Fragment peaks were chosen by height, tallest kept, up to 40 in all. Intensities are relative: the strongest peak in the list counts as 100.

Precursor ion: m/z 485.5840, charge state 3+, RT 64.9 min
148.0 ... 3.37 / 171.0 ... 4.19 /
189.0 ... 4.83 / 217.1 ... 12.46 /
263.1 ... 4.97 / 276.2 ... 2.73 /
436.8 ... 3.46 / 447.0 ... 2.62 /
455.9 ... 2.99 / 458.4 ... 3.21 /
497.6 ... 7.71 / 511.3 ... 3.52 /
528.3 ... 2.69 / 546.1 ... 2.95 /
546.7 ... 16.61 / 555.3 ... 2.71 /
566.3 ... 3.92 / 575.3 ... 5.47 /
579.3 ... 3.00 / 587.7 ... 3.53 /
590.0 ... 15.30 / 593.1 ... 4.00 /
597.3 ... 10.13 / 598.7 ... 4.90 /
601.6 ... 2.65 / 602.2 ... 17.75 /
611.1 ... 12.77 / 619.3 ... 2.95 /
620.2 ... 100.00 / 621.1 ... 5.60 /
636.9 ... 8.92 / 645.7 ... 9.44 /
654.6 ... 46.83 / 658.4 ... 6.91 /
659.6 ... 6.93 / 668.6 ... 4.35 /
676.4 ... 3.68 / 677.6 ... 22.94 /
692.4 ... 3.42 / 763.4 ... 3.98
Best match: TDFKLSSTKALDE (prob. 0.99)
PTMs: none
Precursor mass error: +0.1 ppm
Intensity explained: 67%
Bond coverage: 8 of 12
Protein match: Probable 5-methyltetrahydropteroyltriglutamate--homocysteine methyltransferase (met26, Q9UT19)
Protein positions: 138-150
Species: Schizosaccharomyces pombe
Annotation: 148.0 = y1 | 189.0 = a2 | 217.1 = b2 | 263.1 = y2 | 546.7 = y10^2 | 575.3 = y5 | 597.3 = b11^2 | 611.1 = y11-H2O^2 | 620.2 = y11^2 | 645.7 = b12-H2O^2 or b12-NH3^2 | 654.6 = b12^2 | 676.4 = y6 | 677.6 = y12^2 | 692.4 = b6 | 763.4 = y7

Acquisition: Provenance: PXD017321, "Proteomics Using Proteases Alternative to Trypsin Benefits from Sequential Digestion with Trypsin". The origin of the sample is Schizosaccharomyces pombe OY26. The sample: strain: oy26; material: whole cell lysate; extract: in-gel digest with GluC. Proteins were proteolysed with Glu-C. MS2 spectra: CID, acquired on LTQ Orbitrap Elite. The fragment scans are low resolution (about ±0.5 m/z).